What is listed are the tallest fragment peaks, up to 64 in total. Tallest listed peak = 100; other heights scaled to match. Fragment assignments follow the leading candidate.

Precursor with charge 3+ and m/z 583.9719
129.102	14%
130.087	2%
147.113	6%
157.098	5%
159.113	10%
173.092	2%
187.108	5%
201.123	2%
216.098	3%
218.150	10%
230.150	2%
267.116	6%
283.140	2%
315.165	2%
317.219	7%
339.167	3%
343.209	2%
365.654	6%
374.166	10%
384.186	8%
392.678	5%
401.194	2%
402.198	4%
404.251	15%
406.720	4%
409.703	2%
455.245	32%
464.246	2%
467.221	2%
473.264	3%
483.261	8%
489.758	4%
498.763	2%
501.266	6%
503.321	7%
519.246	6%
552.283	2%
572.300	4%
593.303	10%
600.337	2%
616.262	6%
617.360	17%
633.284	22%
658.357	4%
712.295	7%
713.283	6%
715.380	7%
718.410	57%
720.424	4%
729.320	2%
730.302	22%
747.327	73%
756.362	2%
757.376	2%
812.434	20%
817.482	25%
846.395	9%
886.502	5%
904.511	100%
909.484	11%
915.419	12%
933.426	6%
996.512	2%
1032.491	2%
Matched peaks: 147.113 y1 +K | 218.150 y2 +A | 317.219 y3 +V | 159.113 y3^2 | 404.251 y4 +S | 503.321 y5 +V | 617.360 y6 +N | 718.410 y7 +T | 817.482 y8 +V | 904.511 y9 +S | 230.150 b2 +KT | 519.246 b5 +SSD | 633.284 b6 +N | 747.327 b7 +N | 374.166 b7^2 | 846.395 b8 +V | 933.426 b9 +S | 467.221 b9^2 | 1032.491 b10 +V | 129.102 y1-18 | 130.087 y1-17 | 201.123 y2-17 | 600.337 y6-17 | 886.502 y9-18 | 616.262 b6-17 | 729.320 b7-18 | 730.302 b7-17 | 365.654 b7-17^2 | 915.419 b9-18 | 187.108 int. VS | 216.098 int. TN | 315.165 int. VTN | 402.198 int. SVTN
Peptide call: KTSSDNNVSVTNVSVAK
ID confidence: 0.99
Also possible: nothing close
Elemental formula: C71H124N22O29
Theoretical neutral mass: 1748.8905 Da
Precursor mass error: +1.9 ppm
Protein: RecQ-like DNA helicase BLM (BLM, P54132)
Position in protein: 40-56
Residues whose order the peaks leave open: K1-T2, S3-D5

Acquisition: In terms of species, the sample is from Homo sapiens. Sample conditions: strain: U2OS; treatment: untreated; time: 0 h; extract: His10-SUMO-2 conjugate purification (denaturing). Digestion of the proteins employed trypsin. Fragmentation was carried out by HCD.